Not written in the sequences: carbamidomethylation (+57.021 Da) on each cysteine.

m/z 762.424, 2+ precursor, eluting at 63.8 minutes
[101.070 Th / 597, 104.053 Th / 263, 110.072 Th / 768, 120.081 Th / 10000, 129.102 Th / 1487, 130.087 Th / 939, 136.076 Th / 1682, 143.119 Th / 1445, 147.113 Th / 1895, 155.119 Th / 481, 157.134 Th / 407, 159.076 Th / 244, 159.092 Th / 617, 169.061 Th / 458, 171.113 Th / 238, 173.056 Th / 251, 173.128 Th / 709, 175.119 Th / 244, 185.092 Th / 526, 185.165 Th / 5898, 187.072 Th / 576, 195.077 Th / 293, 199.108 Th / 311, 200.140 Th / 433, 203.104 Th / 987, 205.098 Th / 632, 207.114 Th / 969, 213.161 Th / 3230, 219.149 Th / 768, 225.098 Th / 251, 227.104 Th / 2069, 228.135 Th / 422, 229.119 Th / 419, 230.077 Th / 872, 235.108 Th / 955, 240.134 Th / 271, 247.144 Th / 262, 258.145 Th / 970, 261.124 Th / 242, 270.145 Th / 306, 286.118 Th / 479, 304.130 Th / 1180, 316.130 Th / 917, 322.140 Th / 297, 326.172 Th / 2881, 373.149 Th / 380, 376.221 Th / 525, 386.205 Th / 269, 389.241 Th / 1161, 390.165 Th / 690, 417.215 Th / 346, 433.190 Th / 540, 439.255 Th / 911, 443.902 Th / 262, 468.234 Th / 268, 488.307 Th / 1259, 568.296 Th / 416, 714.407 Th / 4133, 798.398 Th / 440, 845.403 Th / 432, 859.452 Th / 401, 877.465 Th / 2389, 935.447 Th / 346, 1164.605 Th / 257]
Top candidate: IVFSSIYPEVLEK
Confidence: 0.99
PTMs: none
Molecular formula: C73H114N14O21
Share of listed intensity explained: 73%
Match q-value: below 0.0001
From protein: HDOD domain-containing protein (HMPREF9195_00909, A0AA87TF59)
Neutral mass: 1522.833 Da
Marked peaks: immonium F at 120.081 | a(2)+ at 185.165 | y(6)+ at 714.407 | b(2)+ at 213.161 | internal PEV at 326.172 | y(7)+ at 877.465 | internal PE at 227.104 | y(1)+ at 147.113 | immonium Y at 136.076 | y(1)-H2O+ at 129.102 | y(4)+ at 488.307 | internal FSS-H2O at 304.130 | y(3)+ at 389.241 | y(2)-H2O+ at 258.145 | internal FS-CO at 207.114 | internal FS at 235.108 | y(1)-NH3+ at 130.087 | internal PEVL at 439.255 | internal VF-CO at 219.149 | internal YPE at 390.165 | internal EV at 229.119 | internal PEVLE at 568.296 | y(7)-H2O+ at 859.452 | internal PE-CO at 199.108 | internal FSS at 322.140 | internal VF at 247.144 | y(10)+ at 1164.605 | internal YP at 261.124

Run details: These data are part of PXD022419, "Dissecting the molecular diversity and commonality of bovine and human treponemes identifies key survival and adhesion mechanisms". Sample conditions: material: cell pellet. Proteolysis was carried out with trypsin. Which instrument? Q Exactive.